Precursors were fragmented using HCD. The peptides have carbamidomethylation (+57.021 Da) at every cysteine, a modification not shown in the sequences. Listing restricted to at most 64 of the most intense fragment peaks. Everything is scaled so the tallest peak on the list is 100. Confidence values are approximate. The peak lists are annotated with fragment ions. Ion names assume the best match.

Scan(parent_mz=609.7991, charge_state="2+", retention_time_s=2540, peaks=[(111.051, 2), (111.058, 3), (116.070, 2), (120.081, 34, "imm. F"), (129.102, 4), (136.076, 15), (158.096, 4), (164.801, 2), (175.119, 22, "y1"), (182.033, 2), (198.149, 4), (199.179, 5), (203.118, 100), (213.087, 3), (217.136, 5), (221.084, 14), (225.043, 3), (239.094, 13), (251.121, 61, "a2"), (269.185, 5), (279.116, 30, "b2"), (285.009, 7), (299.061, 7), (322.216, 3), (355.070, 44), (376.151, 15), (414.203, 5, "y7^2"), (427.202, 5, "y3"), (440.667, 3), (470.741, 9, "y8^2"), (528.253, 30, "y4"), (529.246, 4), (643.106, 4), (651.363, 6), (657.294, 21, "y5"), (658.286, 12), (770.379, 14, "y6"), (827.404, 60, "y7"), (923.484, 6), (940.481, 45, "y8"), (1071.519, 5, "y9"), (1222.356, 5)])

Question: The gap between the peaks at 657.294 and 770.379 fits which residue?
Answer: A gap of 113.085 fits leucine or isoleucine (L/I), residue mass 113.084.

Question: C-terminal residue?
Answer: Arginine, symbol R.

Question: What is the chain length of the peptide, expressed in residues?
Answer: Its length is 10 residues.

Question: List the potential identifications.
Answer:
1) FMLGLETHDR | 99%

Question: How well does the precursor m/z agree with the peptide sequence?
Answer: The calculated m/z is 609.8004, so the error is -2.2 ppm.

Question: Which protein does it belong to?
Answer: COP9 signalosome complex subunit 5 (COPS5, Q92905), residues 285 to 294.

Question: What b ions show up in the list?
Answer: b2.

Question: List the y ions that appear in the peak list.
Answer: y1, y3, y4, y5, y6, y7, y8 and y9.